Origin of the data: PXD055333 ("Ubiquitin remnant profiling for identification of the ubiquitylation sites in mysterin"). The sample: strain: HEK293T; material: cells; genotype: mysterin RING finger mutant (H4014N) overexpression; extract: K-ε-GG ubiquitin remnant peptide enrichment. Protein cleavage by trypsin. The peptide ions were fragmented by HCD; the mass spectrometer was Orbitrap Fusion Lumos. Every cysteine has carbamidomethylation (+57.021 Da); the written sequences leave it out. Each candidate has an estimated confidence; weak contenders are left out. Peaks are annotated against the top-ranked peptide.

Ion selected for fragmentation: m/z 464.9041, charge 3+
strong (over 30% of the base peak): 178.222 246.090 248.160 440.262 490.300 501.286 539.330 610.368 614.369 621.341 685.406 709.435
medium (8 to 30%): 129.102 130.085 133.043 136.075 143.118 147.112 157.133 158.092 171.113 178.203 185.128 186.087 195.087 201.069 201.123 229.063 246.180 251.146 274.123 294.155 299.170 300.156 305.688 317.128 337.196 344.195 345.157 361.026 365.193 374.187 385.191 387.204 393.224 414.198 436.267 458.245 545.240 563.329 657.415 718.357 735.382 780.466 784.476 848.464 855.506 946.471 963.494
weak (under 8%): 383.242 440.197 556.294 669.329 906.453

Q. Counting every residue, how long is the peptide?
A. Residue count: 11.

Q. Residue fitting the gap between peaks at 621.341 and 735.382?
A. The gap amounts to 114.041; the matching residue is asparagine (N) at residue mass 114.043.

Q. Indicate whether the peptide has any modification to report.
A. Yes. The peptide carries the following: a diglycine remnant of ubiquitin on K9.

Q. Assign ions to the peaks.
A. 129.10 [y1-H2O+], 130.09 [y1-NH3+], 147.11 [y1+], 229.06 [b2-NH3+], 246.09 [b2+], 248.16 [y2+], 299.17 [int. NAL], 300.16 [int. ALD], 317.13 [b3+], 414.20 [int. NALD], 490.30 [y3+], 545.24 [b5+], 621.34 [y4+], 718.36 [y5-NH3+], 735.38 [y5+], 848.46 [y6+], 946.47 [y7-NH3+], 963.49 [y7+]

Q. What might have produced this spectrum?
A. MNALDLNMK(gg)TK - firm, 99%
Probably mixed in: KVLCLAVAVGHVK (3+, m/z 465.28): 246.18 [y2+], 383.24 [y3+], 440.26 [y4+], 501.29 [b4+], 539.33 [y5+], 610.37 [y6+], 614.37 [b5+], 685.41 [b6+], 709.44 [y7+], 784.48 [b7+]